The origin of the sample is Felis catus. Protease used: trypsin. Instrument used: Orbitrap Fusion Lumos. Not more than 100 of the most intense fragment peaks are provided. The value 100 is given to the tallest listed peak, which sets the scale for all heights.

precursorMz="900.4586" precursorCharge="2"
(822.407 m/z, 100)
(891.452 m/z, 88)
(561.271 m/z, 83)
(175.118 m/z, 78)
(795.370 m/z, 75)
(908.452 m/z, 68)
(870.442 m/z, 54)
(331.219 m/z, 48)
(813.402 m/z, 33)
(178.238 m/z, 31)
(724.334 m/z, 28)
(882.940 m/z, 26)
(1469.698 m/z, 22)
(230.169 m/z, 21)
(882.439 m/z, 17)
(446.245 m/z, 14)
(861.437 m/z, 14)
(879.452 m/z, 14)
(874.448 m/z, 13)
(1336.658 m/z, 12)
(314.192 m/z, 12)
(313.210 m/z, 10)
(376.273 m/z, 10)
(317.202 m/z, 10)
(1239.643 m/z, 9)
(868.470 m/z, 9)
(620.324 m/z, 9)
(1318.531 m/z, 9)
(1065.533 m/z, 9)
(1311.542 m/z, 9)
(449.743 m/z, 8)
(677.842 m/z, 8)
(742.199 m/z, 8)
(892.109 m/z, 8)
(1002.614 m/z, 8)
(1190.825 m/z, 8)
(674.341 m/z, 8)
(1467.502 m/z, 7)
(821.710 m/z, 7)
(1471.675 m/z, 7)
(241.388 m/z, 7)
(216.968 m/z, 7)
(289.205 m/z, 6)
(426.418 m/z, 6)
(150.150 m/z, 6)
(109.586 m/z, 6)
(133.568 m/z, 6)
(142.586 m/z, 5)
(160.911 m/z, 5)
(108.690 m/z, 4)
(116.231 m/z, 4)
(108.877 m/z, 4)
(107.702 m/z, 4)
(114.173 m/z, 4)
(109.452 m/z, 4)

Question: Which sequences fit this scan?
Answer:
  [TMT6plex]-SEDYALPSYVDRR | 0.99

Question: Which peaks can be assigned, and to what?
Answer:
175.118: y1
331.219: y2
1239.643: y10
620.324: y10^2
677.842: y11^2
317.202: b1
446.245: b2
561.271: b3
724.334: b4
795.370: b5
908.452: b6
1469.698: b11
813.402: b12^2
313.210: y2-18
314.192: y2-17
874.448: y7-18
1336.658: b10-18
289.205: a1
891.452: parent-18^2
230.169: tag ion

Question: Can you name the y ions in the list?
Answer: y1, y2, y10 and y11.

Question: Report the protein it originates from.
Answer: Cytochrome c oxidase subunit 4 (COX4I1, A0ABI7WGZ5), residues 39 to 51.

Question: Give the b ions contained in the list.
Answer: b1, b2, b3, b4, b5, b6, b11 and b12.